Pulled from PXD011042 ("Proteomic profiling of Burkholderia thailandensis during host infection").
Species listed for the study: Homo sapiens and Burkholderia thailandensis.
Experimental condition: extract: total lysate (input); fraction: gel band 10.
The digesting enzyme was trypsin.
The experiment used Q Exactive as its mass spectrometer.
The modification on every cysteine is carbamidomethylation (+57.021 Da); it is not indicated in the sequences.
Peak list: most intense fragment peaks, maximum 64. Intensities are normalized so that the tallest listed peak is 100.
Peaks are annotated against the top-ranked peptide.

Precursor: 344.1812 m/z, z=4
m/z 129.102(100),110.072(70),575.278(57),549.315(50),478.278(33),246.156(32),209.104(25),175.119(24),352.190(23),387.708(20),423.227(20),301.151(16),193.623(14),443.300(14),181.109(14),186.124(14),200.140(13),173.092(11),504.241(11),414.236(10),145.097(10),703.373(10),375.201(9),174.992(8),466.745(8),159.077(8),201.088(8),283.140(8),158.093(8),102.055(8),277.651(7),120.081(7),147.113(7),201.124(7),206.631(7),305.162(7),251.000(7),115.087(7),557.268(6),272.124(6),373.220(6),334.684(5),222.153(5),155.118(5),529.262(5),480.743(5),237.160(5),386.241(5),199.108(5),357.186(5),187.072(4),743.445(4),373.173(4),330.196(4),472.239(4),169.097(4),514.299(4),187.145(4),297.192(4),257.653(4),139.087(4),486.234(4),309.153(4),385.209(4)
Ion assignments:
175.119	y1 +R
246.156	y2 +A
375.201	y3 +E
504.241	y4 +E
575.278	y5 +A
703.373	y6 +K
352.190	y6(2+)
387.708	y7(2+) +A
423.227	y8(2+) +A
480.743	y9(2+) +D
186.124	b2 +GK
301.151	b3 +D
414.236	b4 +L
529.262	b5 +D
158.093	y1-17
357.186	y3-18
486.234	y4-18
557.268	y5-18
169.097	b2-17
283.140	b3-18
199.108	b4-17(2+)
386.241	a4
472.239	int(KDLD)
102.055	imm E
Sequence: GKDLDAAKAEEAR - 0.99
Modified residues: none | Molecular formula: C56H96N18O22 | Calculated mass: 1372.6947 Da | Intensity explained: 38% | Bonds covered: 11 of 12 | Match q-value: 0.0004 | Protein's organism: Burkholderia thailandensis | Stretches of unproven order: G1-K2